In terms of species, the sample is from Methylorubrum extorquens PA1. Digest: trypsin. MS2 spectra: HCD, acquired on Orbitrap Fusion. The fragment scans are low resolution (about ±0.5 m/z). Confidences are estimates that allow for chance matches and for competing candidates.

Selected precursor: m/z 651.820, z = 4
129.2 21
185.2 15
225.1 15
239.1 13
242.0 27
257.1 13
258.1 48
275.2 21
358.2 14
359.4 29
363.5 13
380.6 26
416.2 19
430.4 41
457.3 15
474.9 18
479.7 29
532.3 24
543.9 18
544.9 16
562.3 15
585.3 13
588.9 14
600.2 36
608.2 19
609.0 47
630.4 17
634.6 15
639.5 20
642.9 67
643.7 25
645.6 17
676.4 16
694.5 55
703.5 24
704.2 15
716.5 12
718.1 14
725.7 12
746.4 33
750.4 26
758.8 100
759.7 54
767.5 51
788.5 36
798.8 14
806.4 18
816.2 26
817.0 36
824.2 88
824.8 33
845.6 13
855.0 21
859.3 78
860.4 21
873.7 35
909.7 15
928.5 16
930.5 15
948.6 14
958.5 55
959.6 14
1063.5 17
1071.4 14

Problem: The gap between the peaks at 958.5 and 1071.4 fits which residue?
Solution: The match is leucine or isoleucine (L/I): gap 112.9, residue mass 113.1.

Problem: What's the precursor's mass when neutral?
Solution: It is 2603.251 Da, since (m/z − 1.00728) × 4 gives that value.

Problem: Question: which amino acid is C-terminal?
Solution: Lysine (K)

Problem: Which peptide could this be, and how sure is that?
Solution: LGRDDC(cam)AAVLQQTLDEEKATDQK (0.99)

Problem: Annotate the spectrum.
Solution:
275.2 → y2
359.4 → b6^2
430.4 → b8^2
474.9 → y8^2
479.7 → b9^2
532.3 → y9^2
562.3 → y5
588.9 → y10^2
600.2 → b11^2
630.4 → y17^3 or y11-H2O^2
639.5 → y11^2
703.5 → y12^2
767.5 → y13^2
788.5 → b7
824.2 → y14^2
859.3 → b8
860.4 → b8 M+1
873.7 → y15^2
930.5 → y8-H2O or a9
948.6 → y8
958.5 → b9
959.6 → b9 M+1
1063.5 → y9
1071.4 → b10